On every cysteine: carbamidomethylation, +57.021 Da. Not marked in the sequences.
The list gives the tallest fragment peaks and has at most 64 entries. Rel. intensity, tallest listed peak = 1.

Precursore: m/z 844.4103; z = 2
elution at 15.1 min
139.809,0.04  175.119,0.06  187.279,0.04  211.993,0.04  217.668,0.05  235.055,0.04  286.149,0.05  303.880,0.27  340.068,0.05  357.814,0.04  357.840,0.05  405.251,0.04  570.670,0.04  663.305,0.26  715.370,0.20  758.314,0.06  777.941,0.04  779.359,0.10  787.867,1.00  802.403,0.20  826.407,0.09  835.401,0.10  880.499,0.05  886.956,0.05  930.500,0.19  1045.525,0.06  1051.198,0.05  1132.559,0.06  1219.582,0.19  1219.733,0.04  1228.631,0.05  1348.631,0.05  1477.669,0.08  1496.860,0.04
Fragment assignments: 175.119 -> y1, 715.370 -> y6, 802.403 -> y7, 930.500 -> y8, 1045.525 -> y9, 1132.559 -> y10, 1219.582 -> y11, 1348.631 -> y12, 1477.669 -> y13, 787.867 -> y14^2, 758.314 -> b7, 779.359 -> y14-17^2, 835.401 -> precursor-18^2
Assignment: IPEESSDKSPETVNR [0.99]
Mods: none; Formula: C69H114N20O29; Intensity explained: 62%; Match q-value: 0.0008; Measured neutral mass: 1686.806 Da

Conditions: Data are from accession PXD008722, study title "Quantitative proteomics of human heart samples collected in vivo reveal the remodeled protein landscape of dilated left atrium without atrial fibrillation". Taxon: Homo sapiens. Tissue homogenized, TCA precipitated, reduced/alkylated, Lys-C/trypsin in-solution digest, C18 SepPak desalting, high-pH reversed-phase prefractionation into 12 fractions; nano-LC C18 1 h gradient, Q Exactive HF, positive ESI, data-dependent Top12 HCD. Experimental condition: material: right atrium biopsy; clinical group: mitral valve regurgitation; fraction: 5. The sample was digested using trypsin. Ions fragmented via HCD.